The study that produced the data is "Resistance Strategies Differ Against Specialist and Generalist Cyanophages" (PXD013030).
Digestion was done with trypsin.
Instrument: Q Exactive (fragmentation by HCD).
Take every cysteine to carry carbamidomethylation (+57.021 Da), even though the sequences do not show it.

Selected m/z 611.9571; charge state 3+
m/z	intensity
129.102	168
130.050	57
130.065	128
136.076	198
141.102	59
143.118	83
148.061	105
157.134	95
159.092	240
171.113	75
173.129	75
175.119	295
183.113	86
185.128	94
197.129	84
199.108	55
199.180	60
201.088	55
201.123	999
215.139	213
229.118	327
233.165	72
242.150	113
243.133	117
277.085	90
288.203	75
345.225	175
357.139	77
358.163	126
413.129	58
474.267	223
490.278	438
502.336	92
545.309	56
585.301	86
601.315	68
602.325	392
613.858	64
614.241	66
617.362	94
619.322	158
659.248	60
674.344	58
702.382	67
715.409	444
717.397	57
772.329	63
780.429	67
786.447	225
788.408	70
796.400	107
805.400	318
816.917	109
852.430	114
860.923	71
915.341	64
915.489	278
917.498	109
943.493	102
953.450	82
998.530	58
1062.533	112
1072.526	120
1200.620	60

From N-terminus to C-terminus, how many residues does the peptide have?
Peptide length = 16 residues.

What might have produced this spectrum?
DLEADDLM(ox)EALQEGLR
Estimated confidence: firm, 99%

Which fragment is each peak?
mz,ion
143.118,internal-GL-CO
157.134,internal-AL-CO
171.113,internal-GL
175.119,y1
185.128,internal-AL
201.088,internal-EA
201.123,a2
229.118,b2
242.150,internal-LQ
277.085,internal-M(ox)E
288.203,y2
345.225,y3
358.163,b3
474.267,y4
585.301,y5-NH3
602.325,y5
659.248,b6
715.409,y6
772.329,b7
786.447,y7
915.489,y8
998.530,y9-CH4SO
1062.533,y9
Looks chimeric with: LEDYLKEYYDTILR [z=3] - b2 243.133, y4 502.336, y5 617.362, y6 780.429, y7 943.493, y8 1072.526, y9 1200.620